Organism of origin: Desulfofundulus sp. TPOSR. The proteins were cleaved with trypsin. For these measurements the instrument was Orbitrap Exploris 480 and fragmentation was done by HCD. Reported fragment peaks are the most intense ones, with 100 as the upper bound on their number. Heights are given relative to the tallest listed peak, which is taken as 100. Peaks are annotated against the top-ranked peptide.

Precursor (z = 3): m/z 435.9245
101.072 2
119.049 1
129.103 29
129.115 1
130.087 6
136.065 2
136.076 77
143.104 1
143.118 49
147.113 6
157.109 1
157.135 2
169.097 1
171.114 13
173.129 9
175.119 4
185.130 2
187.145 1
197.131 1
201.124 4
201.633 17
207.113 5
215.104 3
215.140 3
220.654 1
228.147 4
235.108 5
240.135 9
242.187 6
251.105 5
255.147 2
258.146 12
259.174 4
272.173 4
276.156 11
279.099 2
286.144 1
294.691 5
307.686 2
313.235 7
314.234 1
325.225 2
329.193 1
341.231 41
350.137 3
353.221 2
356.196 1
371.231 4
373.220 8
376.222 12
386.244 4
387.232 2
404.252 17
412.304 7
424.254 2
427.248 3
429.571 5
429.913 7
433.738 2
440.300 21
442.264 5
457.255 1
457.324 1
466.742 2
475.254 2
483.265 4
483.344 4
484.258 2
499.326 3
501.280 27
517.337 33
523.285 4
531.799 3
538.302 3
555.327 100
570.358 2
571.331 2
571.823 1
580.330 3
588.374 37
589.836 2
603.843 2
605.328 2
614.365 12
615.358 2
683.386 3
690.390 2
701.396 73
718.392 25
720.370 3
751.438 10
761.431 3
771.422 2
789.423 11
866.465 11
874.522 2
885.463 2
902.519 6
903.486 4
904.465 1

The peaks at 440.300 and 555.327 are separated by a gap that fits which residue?
The separation is 115.027, consistent with aspartate (D) at residue mass 115.027.

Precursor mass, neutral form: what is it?
Using (m/z − 1.00728) × 3, the mass is 1304.752 Da.

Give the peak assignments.
147.113 = y1+ +K, 276.156 = y2+ +E, 404.252 = y3+ +K, 517.337 = y4+ +L, 259.174 = y4++, 588.374 = y5+ +A, 294.691 = y5++, 751.438 = y6+ +Y, 376.222 = y6++, 866.465 = y7+ +D, 433.738 = y7++, 228.147 = b2+ +RA, 341.231 = b3+ +L, 440.300 = b4+ +V, 220.654 = b4++, 555.327 = b5+ +D, 718.392 = b6+ +Y, 789.423 = b7+ +A, 902.519 = b8+ +L, 580.330 = b10++ +KE, 129.103 = y1-H2O+, 130.087 = y1-NH3+, 258.146 = y2-H2O+, 386.244 = y3-H2O+, 499.326 = y4-H2O+, 570.358 = y5-H2O+, 538.302 = b5-NH3+, 771.422 = b7-H2O+, 129.115 = a1+, 313.235 = a3+, 412.304 = a4+, 761.431 = a7+, 874.522 = a8+, 157.135 = int AL-CO, 185.130 = int AL, 207.113 = int YA-CO, 215.104 = int VD, 235.108 = int YA, 242.187 = int LK, 251.105 = int DY-CO, 279.099 = int DY, 350.137 = int DYA, 353.221 = int LKE-H2O, 371.231 = int LKE, 442.264 = int ALKE, 136.076 = imm. Y

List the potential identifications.
RALVDYALKEK (very strong)

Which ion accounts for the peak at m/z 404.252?
Peak at m/z 404.252, assigned y3+: the last 3 residues (KEK), charge 1+.

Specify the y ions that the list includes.
y1, y2, y3, y4, y5, y6 and y7.

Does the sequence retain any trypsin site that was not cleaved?
The peptide has 2, after R1 and K9.

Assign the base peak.
You are looking at b5+ at m/z 555.327, which corresponds to the first 5 residues (RALVD), charge 1+.